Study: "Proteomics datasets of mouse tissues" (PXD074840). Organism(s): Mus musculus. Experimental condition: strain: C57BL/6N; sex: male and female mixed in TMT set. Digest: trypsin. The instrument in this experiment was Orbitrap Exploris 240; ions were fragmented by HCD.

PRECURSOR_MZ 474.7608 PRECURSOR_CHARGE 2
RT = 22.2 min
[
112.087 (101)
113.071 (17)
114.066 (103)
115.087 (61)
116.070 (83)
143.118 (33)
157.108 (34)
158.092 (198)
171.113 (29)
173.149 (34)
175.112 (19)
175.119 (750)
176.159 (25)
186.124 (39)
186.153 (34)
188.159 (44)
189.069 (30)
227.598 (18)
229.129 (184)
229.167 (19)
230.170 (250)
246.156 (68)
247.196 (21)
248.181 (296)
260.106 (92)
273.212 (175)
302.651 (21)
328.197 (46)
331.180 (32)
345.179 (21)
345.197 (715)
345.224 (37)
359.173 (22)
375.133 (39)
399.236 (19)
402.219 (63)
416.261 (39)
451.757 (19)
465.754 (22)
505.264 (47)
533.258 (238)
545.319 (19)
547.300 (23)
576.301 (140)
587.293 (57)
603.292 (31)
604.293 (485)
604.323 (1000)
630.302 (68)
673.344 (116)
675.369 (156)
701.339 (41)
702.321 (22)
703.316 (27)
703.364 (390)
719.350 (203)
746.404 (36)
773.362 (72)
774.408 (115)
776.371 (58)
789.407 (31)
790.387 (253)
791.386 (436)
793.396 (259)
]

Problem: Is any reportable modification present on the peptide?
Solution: Yes, the following: a TMT 6/10/11-plex tag on the N-terminus and deamidation on N1.

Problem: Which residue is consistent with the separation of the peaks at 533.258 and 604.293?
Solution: Measured gap 71.035 versus residue mass 71.037: a match to alanine (A).

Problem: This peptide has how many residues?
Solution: Length: 7 residues.

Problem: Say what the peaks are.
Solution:
175.119: y1 +R
246.156: y2 +A
345.224: y3 +V
416.261: y4 +A
547.300: y5 +M
604.323: y6 +G
345.197: b1 +[+229.1629]-N[+0.9840]
402.219: b2 +G
533.258: b3 +M
604.293: b4 +A
703.364: b5 +V
774.408: b6 +A
157.108: y1-18
158.092: y1-17
229.129: y2-17
328.197: y3-17
399.236: y4-17
587.293: y6-17
505.264: a3
576.301: a4
675.369: a5
746.404: a6
465.754: p-18^2+
143.118: internal AV-28
171.113: internal AV
189.069: internal GM
260.106: internal GMA
359.173: internal GMAV
112.087: Imm-R-17
230.170: whole tag

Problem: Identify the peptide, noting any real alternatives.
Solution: [+229.1629]-N[+0.9840]GMAVAR, 0.99